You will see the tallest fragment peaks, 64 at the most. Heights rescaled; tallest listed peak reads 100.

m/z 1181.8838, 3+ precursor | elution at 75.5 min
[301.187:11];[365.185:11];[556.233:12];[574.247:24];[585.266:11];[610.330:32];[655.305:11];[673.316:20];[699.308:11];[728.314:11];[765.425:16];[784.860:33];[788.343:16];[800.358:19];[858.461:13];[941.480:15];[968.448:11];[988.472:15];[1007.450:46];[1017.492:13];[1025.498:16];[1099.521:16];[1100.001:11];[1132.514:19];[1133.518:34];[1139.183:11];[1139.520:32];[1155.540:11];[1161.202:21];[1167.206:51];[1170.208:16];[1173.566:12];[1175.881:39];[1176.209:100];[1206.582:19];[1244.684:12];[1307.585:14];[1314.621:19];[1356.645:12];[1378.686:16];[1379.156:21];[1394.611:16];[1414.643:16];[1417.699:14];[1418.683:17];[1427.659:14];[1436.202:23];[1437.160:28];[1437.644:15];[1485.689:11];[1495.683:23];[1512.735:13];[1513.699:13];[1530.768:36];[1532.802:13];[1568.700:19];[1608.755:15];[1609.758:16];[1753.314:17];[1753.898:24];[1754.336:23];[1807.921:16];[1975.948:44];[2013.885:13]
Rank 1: none found
Measured neutral mass: 3542.630 Da

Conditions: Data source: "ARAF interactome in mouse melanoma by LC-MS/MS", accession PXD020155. The biological source of the sample is Mus musculus. The sample: strain: NRAS-mutated mouse melanoma cells; material: cultured melanoma cells; medium: HAM F-12 with 10% fetal bovine serum; extract: anti-ARAF immunoprecipitation, on-bead tryptic digest. Peptides were produced with trypsin as the protease. Run on Q Exactive HF-X, fragmented with HCD.